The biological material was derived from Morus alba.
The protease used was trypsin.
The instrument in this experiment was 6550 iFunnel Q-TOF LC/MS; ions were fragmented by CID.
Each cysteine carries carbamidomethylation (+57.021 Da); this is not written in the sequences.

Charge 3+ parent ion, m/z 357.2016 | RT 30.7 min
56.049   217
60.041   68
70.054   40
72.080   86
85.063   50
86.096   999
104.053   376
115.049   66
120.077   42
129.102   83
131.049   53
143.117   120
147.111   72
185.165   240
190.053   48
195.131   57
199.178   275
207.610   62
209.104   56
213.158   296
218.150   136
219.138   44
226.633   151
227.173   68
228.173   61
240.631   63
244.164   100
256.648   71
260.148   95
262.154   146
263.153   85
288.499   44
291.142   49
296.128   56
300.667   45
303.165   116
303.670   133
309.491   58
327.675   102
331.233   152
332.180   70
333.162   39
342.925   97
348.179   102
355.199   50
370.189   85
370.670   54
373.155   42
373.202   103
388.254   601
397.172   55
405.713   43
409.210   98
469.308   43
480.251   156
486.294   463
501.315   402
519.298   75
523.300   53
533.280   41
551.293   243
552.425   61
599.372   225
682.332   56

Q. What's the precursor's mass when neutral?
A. Evaluating 3 × (m/z − 1.00728) gives 1068.583 Da.

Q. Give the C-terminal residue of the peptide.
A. Residue: lysine (K).

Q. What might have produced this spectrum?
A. SAHLAAMGIAK [90%]

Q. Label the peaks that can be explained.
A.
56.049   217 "none"
60.041   68 "none"
70.054   40 "none"
72.080   86 "none"
85.063   50 "none"
86.096   999 "Imm-L/I"
104.053   376 "Imm-M"
115.049   66 "none"
120.077   42 "none"
129.102   83 "y1-H2O"
131.049   53 "none"
143.117   120 "none"
147.111   72 "y1"
185.165   240 "none"
190.053   48 "none"
195.131   57 "none"
199.178   275 "none"
207.610   62 "none"
209.104   56 "none"
213.158   296 "none"
218.150   136 "y2"
219.138   44 "none"
226.633   151 "none"
227.173   68 "none"
228.173   61 "none"
240.631   63 "b5 2+"
244.164   100 "none"
256.648   71 "none"
260.148   95 "y5 2+"
262.154   146 "none"
263.153   85 "none"
288.499   44 "none"
291.142   49 "none"
296.128   56 "none"
300.667   45 "none"
303.165   116 "none"
303.670   133 "none"
309.491   58 "none"
327.675   102 "none"
331.233   152 "y3"
332.180   70 "none"
333.162   39 "none"
342.925   97 "none"
348.179   102 "none"
355.199   50 "none"
370.189   85 "none"
370.670   54 "none"
373.155   42 "none"
373.202   103 "none"
388.254   601 "y4"
397.172   55 "none"
405.713   43 "none"
409.210   98 "none"
469.308   43 "none"
480.251   156 "b5"
486.294   463 "none"
501.315   402 "none"
519.298   75 "y5"
523.300   53 "a6"
533.280   41 "b6-H2O"
551.293   243 "b6"
552.425   61 "none"
599.372   225 "none"
682.332   56 "b7"

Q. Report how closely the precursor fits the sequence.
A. Theoretical m/z 357.1989; mass error +7.4 ppm.